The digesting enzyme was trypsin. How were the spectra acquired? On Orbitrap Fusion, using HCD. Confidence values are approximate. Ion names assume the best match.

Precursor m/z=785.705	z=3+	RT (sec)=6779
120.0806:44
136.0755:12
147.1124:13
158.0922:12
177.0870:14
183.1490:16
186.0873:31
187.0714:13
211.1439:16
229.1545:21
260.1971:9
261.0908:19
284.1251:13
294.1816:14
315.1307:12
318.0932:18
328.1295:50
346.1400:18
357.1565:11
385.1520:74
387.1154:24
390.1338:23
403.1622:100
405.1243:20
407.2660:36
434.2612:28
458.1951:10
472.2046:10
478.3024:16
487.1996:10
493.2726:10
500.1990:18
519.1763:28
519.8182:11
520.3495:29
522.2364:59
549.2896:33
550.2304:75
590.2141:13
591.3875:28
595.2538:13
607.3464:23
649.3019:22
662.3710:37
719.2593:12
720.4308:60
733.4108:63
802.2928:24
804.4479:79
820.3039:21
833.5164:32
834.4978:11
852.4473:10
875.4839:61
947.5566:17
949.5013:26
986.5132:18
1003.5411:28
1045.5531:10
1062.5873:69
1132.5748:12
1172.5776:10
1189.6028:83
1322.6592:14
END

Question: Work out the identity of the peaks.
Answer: y1 +K 147.11, y2 +L 260.20, y4 +SS 434.26, y5 +D 549.29, y6 +L 662.37, y7 +A 733.41, y8 +A 804.45, y9 +A 875.48, y10 +Q 1003.54, y11 +E 1132.57, y12 +G 1189.60, b3 +[Gln->pyro-Glu]-QFS 346.14, b4 +G 403.16, b5 +F 550.23, b6 +V 649.30, y10-NH3 986.51, y10-H2O²⁺ 493.27, y12-NH3 1172.58, b3-H2O 328.13, b4-H2O 385.15, a5 522.24, internal GE 187.07, internal GEQ 315.13, internal SDD 318.09, internal SDDS 405.12, immonium F 120.08

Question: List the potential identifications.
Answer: [Gln->pyro-Glu]-QFSGFVSDDSIGEQAAALDSSLK
Confidence: very high, 99%